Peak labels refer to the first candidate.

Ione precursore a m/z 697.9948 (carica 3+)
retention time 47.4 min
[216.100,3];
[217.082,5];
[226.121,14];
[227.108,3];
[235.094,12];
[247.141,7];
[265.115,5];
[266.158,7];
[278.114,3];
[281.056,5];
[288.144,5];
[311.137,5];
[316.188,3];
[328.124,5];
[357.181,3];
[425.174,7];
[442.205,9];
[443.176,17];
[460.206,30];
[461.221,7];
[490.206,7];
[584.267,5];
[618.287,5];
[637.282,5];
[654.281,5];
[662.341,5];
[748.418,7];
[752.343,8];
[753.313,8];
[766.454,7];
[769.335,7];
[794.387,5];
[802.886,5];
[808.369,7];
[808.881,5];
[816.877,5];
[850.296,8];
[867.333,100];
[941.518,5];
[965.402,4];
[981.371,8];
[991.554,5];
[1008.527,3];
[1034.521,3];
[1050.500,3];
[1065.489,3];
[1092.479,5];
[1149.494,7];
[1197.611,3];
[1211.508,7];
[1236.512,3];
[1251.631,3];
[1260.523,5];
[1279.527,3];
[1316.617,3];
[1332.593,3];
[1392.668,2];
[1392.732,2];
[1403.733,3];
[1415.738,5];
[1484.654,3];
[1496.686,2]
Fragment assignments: 216.10 (QS internal); 217.08 (y2-H2O); 226.12 (PQ internal); 235.09 (y2); 443.18 (y4-NH3); 460.21 (y4); 490.21 (b4); 637.28 (b5); 808.37 (b15-NH3^2); 816.88 (b15^2); 850.30 (b7-NH3); 867.33 (b7); 1092.48 (b9); 1149.49 (b10)
Top candidate: SMDRFDDPKGPSISVPQSE
Match confidence: 90%
Mods: none; Chemical formula: C88H138N24O33S; Calculated monoisotopic mass: 2090.9579 Da; Cleavages seen: 7 of 18; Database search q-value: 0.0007

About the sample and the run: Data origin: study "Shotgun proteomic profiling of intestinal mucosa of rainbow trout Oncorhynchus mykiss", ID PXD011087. The sample was obtained from Oncorhynchus mykiss. Rainbow trout were bath-exposed to Yersinia ruckeri biotype 1 (CSF007-82) or biotype 2 (A7959-11), or mock-exposed to sterile broth, and the posterior intestinal mucosa was sampled to profile proteome changes. Pools of three fish form three biological replicates per group; these runs are the information-dependent acquisition runs at 3 days post exposure. The sample: material: posterior intestinal mucosa; treatment: Yersinia ruckeri biotype 2 (A7959-11) bath exposure; time: 3 days post exposure; extract: FASP tryptic digest. Digestion enzyme: trypsin. Source instrument: TripleTOF 5600.